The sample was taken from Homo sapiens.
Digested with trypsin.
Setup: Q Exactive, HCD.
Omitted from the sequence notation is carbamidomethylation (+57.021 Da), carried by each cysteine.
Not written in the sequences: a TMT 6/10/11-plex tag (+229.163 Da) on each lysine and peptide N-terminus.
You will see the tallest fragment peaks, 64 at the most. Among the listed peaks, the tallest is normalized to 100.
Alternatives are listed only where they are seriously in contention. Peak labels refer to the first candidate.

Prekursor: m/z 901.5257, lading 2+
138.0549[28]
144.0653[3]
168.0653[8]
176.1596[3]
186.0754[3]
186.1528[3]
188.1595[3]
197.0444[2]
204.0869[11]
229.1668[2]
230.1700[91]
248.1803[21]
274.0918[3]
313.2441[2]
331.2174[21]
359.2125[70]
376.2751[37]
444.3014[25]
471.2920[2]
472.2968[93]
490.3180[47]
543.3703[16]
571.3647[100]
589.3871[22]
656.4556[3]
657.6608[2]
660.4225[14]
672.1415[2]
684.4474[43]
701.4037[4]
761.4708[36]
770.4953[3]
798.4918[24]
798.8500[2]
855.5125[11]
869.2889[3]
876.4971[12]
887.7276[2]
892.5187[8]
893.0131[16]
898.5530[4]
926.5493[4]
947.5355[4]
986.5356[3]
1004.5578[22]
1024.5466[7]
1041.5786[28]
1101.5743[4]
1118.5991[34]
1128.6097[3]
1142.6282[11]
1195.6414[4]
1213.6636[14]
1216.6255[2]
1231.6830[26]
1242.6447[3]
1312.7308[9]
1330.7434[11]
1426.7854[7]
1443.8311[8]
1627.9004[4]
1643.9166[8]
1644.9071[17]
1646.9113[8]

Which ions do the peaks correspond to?
y1+ at 376.2751 | y2+ at 490.3180 | y3+ at 589.3871 | y4+ at 660.4225 | y5+ at 761.4708 | y6+ at 876.4971 | y7+ at 947.5355 | y8+ at 1004.5578 | y9+ at 1118.5991 | y10+ at 1231.6830 | y11+ at 1330.7434 | y12+ at 1443.8311 | b1+ at 359.2125 | b2+ at 472.2968 | b3+ at 571.3647 | b4+ at 684.4474 | b5+ at 798.4918 | b6+ at 855.5125 | b7+ at 926.5493 | b8+ at 1041.5786 | b9+ at 1142.6282 | b10+ at 1213.6636 | b11+ at 1312.7308 | b12+ at 1426.7854 | y9-NH3+ at 1101.5743 | b8-NH3+ at 1024.5466 | b10-H2O+ at 1195.6414 | a1+ at 331.2174 | a2+ at 444.3014 | a3+ at 543.3703 | a4+ at 656.4556 | a5+ at 770.4953 | a7+ at 898.5530 | precursor-H2O++ at 892.5187 | precursor-NH3++ at 893.0131 | intact tag at 230.1700

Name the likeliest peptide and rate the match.
ELVLNGADTAVNK (0.99)

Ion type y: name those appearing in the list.
y1, y2, y3, y4, y5, y6, y7, y8, y9, y10, y11 and y12.

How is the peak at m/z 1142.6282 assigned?
The identity of the m/z 1142.6282 peak is b9+: the first 9 residues (ELVLNGADT), charge 1+.